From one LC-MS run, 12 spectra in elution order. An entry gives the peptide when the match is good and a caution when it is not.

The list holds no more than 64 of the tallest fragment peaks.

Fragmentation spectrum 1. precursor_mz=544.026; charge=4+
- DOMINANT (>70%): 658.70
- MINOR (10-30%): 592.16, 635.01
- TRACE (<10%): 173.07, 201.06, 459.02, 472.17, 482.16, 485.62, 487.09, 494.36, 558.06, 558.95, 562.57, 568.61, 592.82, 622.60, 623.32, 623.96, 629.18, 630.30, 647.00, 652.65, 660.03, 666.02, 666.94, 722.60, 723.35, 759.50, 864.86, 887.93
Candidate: EEIARQ(deam)AAKMADEAILQER
Confidence in the match: 15%
Competing matches: EEIAR(cit)QAAKMADEAILQER 10%; none of these 75%
The doubt is over which residue is modified.
Explained peaks, taking the likeliest candidate: y11^2 (652.65); b12^2 (658.70); b11-H2O^2 or b11-NH3^2 (592.16)

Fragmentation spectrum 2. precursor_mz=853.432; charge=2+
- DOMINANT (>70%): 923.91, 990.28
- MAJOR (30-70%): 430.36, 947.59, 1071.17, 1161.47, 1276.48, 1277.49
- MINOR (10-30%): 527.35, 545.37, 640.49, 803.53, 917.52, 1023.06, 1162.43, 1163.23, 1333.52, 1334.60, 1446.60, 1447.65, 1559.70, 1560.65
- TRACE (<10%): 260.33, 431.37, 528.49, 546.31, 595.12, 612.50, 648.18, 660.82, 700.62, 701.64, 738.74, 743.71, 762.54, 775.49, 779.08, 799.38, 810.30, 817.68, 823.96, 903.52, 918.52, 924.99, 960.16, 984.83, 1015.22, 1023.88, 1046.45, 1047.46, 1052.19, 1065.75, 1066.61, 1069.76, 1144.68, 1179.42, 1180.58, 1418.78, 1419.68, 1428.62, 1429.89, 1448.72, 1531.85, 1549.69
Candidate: RGPCIIYNEDN[+0.9840]GIIK
Confidence in the match: 90%
Competing matches: -
Explained peaks: y2 (260.33); y4 (430.36); y5 (545.37); y8 (903.52); y10 (1179.42); y14 (1549.69); b6 (640.49); b7 (803.53); b8 (917.52); b9 (1046.45); b10 (1161.47); b11 (1276.48); b12 (1333.52); b13 (1446.60); b14 (1559.70); b13-H2O (1428.62); a6 (612.50); b5 or y5-H2O (527.35); y4 iso1 (431.37); y5 iso1 (546.31); b8 iso1 (918.52); b9 iso1 (1047.46); b10 iso1 (1162.43); y10 iso1 (1180.58); b11 iso1 (1277.49); b12 iso1 (1334.60); b13 iso1 (1447.65); b14 iso1 (1560.65)

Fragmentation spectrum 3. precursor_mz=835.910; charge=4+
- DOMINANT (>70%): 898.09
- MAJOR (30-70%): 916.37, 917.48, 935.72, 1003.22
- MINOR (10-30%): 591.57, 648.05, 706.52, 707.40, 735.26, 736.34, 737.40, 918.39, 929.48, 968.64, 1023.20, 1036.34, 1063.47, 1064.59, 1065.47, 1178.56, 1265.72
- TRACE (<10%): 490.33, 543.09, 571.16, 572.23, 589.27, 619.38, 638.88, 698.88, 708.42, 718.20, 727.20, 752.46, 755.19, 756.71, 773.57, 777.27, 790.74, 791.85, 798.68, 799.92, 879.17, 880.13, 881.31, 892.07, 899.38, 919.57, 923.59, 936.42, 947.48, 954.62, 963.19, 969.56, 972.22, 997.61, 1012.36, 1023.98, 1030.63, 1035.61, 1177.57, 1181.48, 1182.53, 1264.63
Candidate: FSVCVLGDQQHCDEAKAVDIPHMDIEALKK as its M+1 isotope
Confidence in the match: 90%
Competing matches: -
Explained peaks: y8 (947.48); y9^2 (543.09); y10 (1181.48); y10^2 (591.57); y11^2 (648.05); y17^2 (954.62); y19^2 (1063.47); y24^3 (898.09); y25^3 (935.72); y26^3 (968.64); b7 (706.52); b17^2 (916.37); y27^3 or y18-H2O^2 (1003.22); y10 iso1 (1182.53)

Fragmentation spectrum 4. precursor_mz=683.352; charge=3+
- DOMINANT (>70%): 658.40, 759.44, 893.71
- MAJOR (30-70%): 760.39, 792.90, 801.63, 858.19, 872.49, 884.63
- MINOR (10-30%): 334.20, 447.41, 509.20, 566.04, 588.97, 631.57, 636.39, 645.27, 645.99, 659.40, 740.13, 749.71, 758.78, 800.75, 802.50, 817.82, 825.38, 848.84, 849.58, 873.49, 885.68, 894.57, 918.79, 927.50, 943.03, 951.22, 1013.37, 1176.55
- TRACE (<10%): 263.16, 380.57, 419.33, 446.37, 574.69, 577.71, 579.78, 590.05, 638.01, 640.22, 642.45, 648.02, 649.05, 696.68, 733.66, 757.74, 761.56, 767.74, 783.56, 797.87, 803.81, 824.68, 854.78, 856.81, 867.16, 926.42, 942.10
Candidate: FDAISKTYSYLTPDLWK
Confidence in the match: 99%
Competing matches: -
Molecular formula: C98H142N20O28 | Intensity explained: 57% | Backbone bonds with an ion: 9 of 16
Explained peaks: y3 (446.37); y5 (658.40); y6 (759.44); y7 (872.49); y13^2 (801.63); y14^2 (858.19); y15^2 (893.71); y16^2 (951.22); b2 (263.16); b3 (334.20); b4 (447.41); b8 (926.42); b10 (1176.55); b10^2 (588.97); y15-H2O^2 (884.63); y16-H2O^2 (942.10); b10-H2O^2 (579.78); b11-H2O^2 (636.39); b11^2 or b6-NH3 (645.27); y5 iso1 (659.40); y6 iso1 (760.39); y7 iso1 (873.49)

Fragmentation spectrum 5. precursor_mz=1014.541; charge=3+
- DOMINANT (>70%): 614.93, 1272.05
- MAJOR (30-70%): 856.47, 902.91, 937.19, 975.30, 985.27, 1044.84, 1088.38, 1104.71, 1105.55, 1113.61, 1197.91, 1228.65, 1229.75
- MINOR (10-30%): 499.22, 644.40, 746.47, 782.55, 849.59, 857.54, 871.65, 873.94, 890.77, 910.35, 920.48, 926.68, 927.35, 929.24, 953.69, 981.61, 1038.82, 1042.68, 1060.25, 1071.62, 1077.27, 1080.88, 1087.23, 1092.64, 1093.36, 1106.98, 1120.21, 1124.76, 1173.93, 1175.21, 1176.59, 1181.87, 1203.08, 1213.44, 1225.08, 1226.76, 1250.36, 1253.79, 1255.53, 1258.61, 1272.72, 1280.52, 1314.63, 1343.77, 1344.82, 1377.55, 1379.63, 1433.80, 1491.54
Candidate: GLLSQPGPSSLMPVLGYDPPQLYLTQLR as its M+1 isotope
Confidence in the match: 30%
Competing matches: none of these 70%
Explained peaks: y10 (1228.65); y10^2 (614.93); y11 (1343.77); y13^2 (782.55); y16^2 (937.19); y23^2 (1272.05); y25^2 (1379.63); b5 (499.22); b17^2 (849.59); b22^2 (1124.76); b26^2 (1377.55); b27^2 (1433.80); b24-H2O^2 (1253.79); y11 iso1 (1344.82)

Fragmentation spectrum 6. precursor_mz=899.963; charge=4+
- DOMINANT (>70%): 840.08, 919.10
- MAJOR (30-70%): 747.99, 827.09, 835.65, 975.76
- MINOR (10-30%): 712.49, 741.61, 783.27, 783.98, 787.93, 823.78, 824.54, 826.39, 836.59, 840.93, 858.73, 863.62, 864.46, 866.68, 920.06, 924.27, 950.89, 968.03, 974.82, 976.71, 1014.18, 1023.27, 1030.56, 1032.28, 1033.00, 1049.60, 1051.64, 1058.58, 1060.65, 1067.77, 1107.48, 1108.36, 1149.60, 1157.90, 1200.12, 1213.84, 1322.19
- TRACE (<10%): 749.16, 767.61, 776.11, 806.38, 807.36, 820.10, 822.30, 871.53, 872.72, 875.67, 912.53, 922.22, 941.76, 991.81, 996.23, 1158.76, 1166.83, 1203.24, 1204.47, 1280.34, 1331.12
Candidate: SGEKPLLGGSLMEYAILSAIAAMNEPKTCSTTALK as its M+1 isotope
Confidence in the match: 70%
Competing matches: SGEKPLLGGSLMEYAILSAIAAMN[+0.9840]EPKTCSTTALK 10%; none of these 20%
The 1 Da shift has two readings: isotope or deamidation.
Explained peaks, taking the likeliest candidate: y8 (824.54); y10 (1049.60); y14^2 (747.99); y16^2 (840.08); y17^2 (875.67); y18^2 (919.10); y19^2 (975.76); y20^2 (1032.28); y21^2 (1067.77); y23^2 (1213.84); b15^2 (767.61); b18^2 (924.27); b21^2 (1051.64)

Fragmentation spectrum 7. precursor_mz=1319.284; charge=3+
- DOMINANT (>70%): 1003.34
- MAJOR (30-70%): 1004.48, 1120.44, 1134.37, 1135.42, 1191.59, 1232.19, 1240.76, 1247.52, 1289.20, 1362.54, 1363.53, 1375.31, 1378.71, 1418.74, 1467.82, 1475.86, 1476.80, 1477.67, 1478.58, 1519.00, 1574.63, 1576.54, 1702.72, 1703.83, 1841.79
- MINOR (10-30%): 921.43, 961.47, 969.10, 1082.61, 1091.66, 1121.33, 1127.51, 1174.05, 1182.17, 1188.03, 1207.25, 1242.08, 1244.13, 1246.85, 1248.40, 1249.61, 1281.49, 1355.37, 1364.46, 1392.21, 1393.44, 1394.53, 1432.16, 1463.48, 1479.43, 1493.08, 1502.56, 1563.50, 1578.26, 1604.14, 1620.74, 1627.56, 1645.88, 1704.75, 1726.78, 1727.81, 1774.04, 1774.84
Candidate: DFDSERGLSISGEGGAFEQQAAGAVLDLMGDEAQNLTR as its M+1 isotope
Confidence in the match: 75%
Competing matches: none of these 25%
Explained peaks: y9 (1003.34); y10 (1134.37); y11 (1247.52); y12 (1362.54); y13 (1475.86); y14 (1574.63); y15 (1645.88); y16 (1702.72); y17 (1774.04); y25^2 (1281.49); b10 (1120.44); b21^2 (1091.66); b25^2 (1240.76); b34^2 (1726.78); y24-H2O^2 (1244.13); b21-H2O^2 (1082.61); b24-H2O^2 (1182.17); b32^2 or y15-H2O (1627.56); y9 iso1 (1004.48); b10 iso1 (1121.33); y11 iso1 (1248.40); y12 iso1 (1363.53); y16 iso1 (1703.83)

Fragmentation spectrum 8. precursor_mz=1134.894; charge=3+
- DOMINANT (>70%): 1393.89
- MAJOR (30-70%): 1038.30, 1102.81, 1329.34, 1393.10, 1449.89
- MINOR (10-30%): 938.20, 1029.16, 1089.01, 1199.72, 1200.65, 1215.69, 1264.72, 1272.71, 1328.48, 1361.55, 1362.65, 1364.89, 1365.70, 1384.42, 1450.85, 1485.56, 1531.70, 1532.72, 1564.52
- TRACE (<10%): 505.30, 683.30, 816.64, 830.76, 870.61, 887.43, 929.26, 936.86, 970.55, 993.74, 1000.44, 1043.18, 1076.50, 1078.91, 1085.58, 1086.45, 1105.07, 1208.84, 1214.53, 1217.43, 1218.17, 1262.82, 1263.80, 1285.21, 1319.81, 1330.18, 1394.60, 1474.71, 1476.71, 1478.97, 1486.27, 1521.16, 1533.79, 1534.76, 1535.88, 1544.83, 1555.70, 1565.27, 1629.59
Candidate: FQSAAIGALQEASEAYLVGLFEDTNLCAIHAK + a sodium ion in place of a proton (+21.982 Da) (site open)
Confidence in the match: 40%
Competing matches: none of these 60%
Explained peaks: y10 (1085.58); y11 (1214.53); y12 (1361.55); y13 (1474.71); y14 (1531.70); y22^2 (1208.84); y23^2 (1272.71); y24^2 (1329.34); y25^2 (1364.89); y26^2 (1393.10); y26^3 (929.26); y27^2 (1449.89); y28^2 (1485.56); y30^2 (1564.52); b5 (505.30); b23^2 (1217.43); y22-H2O^2 (1199.72); y23-H2O^2 (1263.80); y14 iso1 (1532.72)

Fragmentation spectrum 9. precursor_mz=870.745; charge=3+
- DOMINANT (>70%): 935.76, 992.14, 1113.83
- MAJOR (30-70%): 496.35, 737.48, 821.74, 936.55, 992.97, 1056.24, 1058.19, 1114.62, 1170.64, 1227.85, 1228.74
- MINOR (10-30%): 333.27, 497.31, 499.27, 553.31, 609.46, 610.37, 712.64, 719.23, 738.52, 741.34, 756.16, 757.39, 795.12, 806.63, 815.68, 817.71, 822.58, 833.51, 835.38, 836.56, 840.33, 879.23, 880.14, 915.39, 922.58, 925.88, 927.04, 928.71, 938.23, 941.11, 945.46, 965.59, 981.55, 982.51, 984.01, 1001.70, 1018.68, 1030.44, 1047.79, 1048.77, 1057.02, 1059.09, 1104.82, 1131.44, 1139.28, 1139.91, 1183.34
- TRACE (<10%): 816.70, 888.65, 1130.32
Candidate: GVDLDQLLDMSYEQLMQLYSAR with a sodium ion in place of a proton (+21.982 Da); the site is not settled
Confidence in the match: 90%
Competing matches: -
Explained peaks: y3 (333.27); y4 (496.35); y5 (609.46); y6 (737.48); y8 (981.55); y11^2 (712.64); y12^2 (756.16); y13^2 (821.74); y14^2 (879.23); y15^2 (935.76); y16^2 (992.14); y17^2 (1056.24); y18^2 (1113.83); y20^2 (1227.85); b14^2 (815.68); b17^2 (1001.70); b18^2 (1058.19); b19^2 (1139.91); b20^2 (1183.34); b8-H2O (836.56); b14-H2O^2 (806.63); b16-H2O^2 (928.71); y6 iso1 (738.52); y8 iso1 (982.51)

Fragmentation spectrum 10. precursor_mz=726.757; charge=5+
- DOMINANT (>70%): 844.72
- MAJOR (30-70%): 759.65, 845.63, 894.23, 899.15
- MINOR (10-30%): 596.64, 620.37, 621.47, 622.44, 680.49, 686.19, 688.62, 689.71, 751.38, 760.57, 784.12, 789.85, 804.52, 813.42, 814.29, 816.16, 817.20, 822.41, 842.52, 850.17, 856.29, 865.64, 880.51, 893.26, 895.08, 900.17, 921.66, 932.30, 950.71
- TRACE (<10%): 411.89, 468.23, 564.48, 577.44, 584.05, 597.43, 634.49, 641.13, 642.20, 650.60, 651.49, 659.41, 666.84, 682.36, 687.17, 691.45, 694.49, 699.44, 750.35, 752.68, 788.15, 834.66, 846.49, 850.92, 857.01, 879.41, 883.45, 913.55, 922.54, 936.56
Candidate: FQSSAVMALQEACEAYLVGLFEDTN[+0.9840]LCAIHAKR
Confidence in the match: 20%
Competing matches: FQSSAVMALQEACEAYLVGLFEDTNLCAIHAKR as its M+1 isotope 15%; none of these 65%
Explained peaks, taking the likeliest candidate: y10^2 (564.48); y16^2 (894.23); y24^3 (899.15); b6 (620.37); b7 (751.38); b8 (822.41); b16^2 (865.64)

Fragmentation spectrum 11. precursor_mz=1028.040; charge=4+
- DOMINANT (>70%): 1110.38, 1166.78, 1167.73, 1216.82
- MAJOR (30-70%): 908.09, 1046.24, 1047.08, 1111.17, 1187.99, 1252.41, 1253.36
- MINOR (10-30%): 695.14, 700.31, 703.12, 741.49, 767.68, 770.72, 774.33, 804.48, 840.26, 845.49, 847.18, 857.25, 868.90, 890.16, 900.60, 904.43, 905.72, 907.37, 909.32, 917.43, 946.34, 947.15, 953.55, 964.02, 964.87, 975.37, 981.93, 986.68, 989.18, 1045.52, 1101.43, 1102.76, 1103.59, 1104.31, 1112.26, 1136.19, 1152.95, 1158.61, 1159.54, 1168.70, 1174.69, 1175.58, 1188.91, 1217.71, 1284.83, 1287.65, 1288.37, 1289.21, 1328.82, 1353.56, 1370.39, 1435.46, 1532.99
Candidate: not identified

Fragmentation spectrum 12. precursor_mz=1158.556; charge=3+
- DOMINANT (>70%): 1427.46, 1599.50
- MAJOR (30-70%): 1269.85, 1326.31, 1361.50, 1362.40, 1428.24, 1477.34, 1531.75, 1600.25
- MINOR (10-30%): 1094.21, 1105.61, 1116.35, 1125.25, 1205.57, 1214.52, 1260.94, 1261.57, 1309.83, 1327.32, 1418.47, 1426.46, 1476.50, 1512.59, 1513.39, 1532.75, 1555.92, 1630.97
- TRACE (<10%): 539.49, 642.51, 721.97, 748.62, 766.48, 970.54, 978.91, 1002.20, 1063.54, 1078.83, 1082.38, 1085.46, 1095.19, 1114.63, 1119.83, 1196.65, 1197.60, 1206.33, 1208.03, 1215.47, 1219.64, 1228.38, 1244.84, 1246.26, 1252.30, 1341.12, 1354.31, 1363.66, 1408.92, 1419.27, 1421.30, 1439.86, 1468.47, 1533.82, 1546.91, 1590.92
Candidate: FQSSAVMALQEACEAYLVGLFEDTNLCAIHAK as its M+1 isotope
Confidence in the match: 85%
Competing matches: FQSSAVMALQ[+0.9840]EACEAYLVGLFEDTNLCAIHAK 5%
Explained peaks, taking the likeliest candidate: y5 (539.49); y6 (642.51); y9 (970.54); y10 (1085.46); y11 (1214.52); y14 (1531.75); y14^2 (766.48); y15 (1630.97); y20^2 (1105.61); y22^2 (1205.57); y23^2 (1269.85); y24^2 (1326.31); y26^2 (1427.46); y27^2 (1476.50); y28^2 (1512.59); y29^2 (1555.92); y30^2 (1599.50); b10 (1063.54); b23^2 (1252.30); y29-H2O^2 (1546.91); y12 or y25^2 (1361.50); y11 iso1 (1215.47); y14 iso1 (1532.75)

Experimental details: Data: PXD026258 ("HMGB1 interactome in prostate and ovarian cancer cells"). The material is from Homo sapiens. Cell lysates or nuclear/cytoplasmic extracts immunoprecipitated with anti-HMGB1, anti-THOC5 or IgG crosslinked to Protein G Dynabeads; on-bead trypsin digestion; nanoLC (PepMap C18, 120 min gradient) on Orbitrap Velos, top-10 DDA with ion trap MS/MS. Sample conditions: material: cancer cells. The peptides come from proteins digested with trypsin. Instrument: LTQ Orbitrap Velos, CID. The fragment scans are low resolution (about ±0.5 m/z).